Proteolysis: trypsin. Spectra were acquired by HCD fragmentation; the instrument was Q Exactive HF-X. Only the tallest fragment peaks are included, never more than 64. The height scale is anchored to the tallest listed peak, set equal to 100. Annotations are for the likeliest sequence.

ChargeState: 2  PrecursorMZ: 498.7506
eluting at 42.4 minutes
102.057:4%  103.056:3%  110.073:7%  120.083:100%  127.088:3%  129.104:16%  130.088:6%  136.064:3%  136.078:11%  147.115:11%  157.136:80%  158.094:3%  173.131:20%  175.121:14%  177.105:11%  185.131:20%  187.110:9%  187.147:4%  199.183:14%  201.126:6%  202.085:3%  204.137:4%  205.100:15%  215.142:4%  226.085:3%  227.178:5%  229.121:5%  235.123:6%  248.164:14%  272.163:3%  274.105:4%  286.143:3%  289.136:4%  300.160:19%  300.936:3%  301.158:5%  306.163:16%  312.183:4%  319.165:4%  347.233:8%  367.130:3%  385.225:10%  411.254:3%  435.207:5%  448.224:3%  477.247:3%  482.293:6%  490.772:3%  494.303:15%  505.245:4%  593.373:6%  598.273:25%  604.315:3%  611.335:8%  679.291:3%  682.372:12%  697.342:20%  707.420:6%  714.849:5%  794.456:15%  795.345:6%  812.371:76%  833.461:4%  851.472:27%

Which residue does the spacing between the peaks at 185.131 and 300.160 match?
Taking the difference yields 115.029, in agreement with aspartate (D), residue mass 115.027.

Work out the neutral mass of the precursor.
Mass (neutral) 995.487 Da, computed as (m/z − 1.00728) × 2.

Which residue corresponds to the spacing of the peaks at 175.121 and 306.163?
The gap comes to 131.042. The residue that fits is methionine (M), residue mass 131.040.

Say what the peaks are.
{"Imm-E": 102.06, "Imm-Y": 136.08, "a2": 157.14, "y1-NH3": 158.09, "y1": 175.12, "b2": 185.13, "int. ID-CO": 201.13, "int. ID": 229.12, "a3": 272.16, "y2-NH3": 289.14, "b3": 300.16, "y2": 306.16, "y3": 435.21, "y4": 598.27, "y5": 697.34, "y6-NH3": 795.35, "y6": 812.37}

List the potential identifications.
1) AIDVYEMR - firm
Probable co-eluting peptide: LLENDDLAEAVHR/3 at m/z 498.93, with b2 227.18, y2 312.18, y3 411.25, y4 482.29, y5 611.34, y6 682.37